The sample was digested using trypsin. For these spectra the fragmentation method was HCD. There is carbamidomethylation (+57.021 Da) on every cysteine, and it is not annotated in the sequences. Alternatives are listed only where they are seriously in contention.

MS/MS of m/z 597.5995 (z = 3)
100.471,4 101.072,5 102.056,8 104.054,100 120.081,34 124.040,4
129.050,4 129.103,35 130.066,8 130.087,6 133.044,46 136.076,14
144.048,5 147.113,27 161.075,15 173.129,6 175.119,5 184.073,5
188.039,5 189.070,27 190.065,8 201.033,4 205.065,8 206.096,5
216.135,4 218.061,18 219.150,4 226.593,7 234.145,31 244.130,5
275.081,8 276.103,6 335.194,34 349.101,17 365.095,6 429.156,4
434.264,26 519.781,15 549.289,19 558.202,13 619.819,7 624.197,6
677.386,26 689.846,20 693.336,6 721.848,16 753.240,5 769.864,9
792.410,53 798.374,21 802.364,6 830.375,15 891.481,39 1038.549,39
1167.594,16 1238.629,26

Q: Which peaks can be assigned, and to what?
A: [(102.056, "imm(E)"), (104.054, "imm(M)"), (120.081, "imm(F)"), (129.103, "y(1)-H2O"), (130.087, "y(1)-NH3"), (133.044, "imm(C(cam))"), (147.113, "y(1)"), (161.075, "a(2)"), (189.070, "b(2)"), (190.065, "internal GC-CO"), (205.065, "internal GM(ox)"), (216.135, "y(2)-H2O"), (218.061, "internal GC"), (234.145, "y(2)"), (244.130, "internal DK"), (275.081, "internal GCG"), (276.103, "internal GM(ox)A"), (335.194, "y(3)"), (349.101, "b(3)"), (365.095, "internal CGM(ox)"), (434.264, "y(4)"), (519.781, "y(9)^2"), (549.289, "y(5)"), (619.819, "y(11)^2"), (624.197, "b(6)"), (677.386, "y(6)"), (689.846, "y(13)-CH4SO^2"), (693.336, "y(12)^2"), (721.848, "y(13)^2"), (753.240, "b(7)"), (792.410, "y(7)"), (798.374, "y(15)-CH4SO^2"), (830.375, "y(15)^2"), (891.481, "y(8)"), (1038.549, "y(9)"), (1167.594, "y(10)"), (1238.629, "y(11)")]

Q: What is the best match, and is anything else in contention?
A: MGCGM(ox)AEFVDKDVTSK [very strong, 99%]

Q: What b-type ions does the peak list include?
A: b2, b3, b6 and b7.

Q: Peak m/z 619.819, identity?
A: Identity of m/z 619.819: y(11)^2 - the last 11 residues (AEFVDKDVTSK), charge 2+.

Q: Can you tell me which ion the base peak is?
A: It is imm(M) at m/z 104.054: the immonium ion of methionine.

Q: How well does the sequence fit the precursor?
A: The calculated m/z comes out at 597.5968, for an error of +4.6 ppm.